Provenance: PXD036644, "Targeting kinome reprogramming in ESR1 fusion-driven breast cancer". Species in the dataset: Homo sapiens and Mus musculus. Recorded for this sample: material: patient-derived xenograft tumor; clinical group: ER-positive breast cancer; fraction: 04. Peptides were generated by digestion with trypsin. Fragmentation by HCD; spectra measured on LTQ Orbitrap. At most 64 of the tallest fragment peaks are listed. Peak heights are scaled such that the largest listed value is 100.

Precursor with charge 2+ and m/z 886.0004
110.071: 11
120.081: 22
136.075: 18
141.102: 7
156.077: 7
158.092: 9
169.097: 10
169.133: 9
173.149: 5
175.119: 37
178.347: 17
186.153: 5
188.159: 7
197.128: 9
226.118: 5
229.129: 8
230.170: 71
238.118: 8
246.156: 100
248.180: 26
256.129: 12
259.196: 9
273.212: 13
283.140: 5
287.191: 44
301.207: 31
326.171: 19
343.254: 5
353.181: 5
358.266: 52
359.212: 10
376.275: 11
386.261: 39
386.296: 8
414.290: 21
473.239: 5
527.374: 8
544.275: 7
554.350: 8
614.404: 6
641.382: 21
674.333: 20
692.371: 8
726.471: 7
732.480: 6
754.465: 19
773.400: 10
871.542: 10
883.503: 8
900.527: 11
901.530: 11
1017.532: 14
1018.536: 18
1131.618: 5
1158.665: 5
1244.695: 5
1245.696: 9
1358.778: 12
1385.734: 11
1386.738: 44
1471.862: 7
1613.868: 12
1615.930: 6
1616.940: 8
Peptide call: (+229.16)-GVPASLPVEFAIDAR (confident)
Modifications: a TMT 6/10/11-plex tag on the N-terminus
Formula: C78[13C]4H132N19[15N]O23
Calculated monoisotopic mass: 1769.9879 Da
Precursor error: -0.9 ppm
Explained intensity: 57%
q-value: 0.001
Species: Mus musculus
Termini: one end was not made by the enzyme
Peak assignments: [(175.119, "y1"), (246.156, "y2"), (692.371, "y6"), (1017.532, "y9"), (1385.734, "y13"), (287.191, "b1"), (386.261, "b2"), (554.350, "b4"), (641.382, "b5"), (754.465, "b6"), (158.092, "y1-NH3"), (229.129, "y2-NH3"), (259.196, "a1"), (358.266, "a2"), (726.471, "a6"), (141.102, "int PA-CO"), (169.097, "int PA"), (169.133, "int VP-CO"), (197.128, "int VP"), (238.118, "int PAS-H2O"), (256.129, "int PAS"), (326.171, "int PVE"), (473.239, "int PVEF"), (544.275, "int PVEFA"), (120.081, "imm. F"), (230.170, "tag ion")]